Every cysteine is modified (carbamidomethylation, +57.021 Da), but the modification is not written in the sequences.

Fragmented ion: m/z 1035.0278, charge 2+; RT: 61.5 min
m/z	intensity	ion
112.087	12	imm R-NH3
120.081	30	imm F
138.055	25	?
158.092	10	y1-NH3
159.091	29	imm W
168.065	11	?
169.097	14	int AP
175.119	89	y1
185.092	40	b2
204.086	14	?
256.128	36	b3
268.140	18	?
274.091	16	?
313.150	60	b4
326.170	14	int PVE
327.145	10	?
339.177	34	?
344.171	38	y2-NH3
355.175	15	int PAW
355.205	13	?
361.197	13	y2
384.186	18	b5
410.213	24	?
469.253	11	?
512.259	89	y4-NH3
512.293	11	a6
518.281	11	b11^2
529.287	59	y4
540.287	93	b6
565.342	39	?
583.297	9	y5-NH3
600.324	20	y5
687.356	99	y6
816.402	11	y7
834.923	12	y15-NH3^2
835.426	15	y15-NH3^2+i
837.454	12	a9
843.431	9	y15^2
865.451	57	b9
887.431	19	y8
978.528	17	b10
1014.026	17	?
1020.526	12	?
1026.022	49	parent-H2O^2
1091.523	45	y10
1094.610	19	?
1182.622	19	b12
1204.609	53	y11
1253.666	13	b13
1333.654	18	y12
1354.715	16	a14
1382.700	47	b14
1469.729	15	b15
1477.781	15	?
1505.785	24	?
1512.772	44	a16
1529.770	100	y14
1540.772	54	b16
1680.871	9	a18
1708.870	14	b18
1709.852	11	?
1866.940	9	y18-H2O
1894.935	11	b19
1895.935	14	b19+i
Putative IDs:
- (ac)-AAAGARPVELGFAESAPAWR (confidence 99%)
PTMs: acetylation on the N-terminus
Elemental formula: C93H141N27O27
Calculated monoisotopic mass: 2068.0490 Da
Source protein: Programmed cell death protein 2 (PDCD2, Q16342)
Location: 2-21
Measured neutral mass: 2068.041 Da

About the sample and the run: In terms of species, the sample is from Homo sapiens. The sample: strain: HEK293; material: cells; extract: total proteome; method: SILAC labelling; fraction: 03. Enzymatic digestion was performed using trypsin. Fragmentation was done with HCD.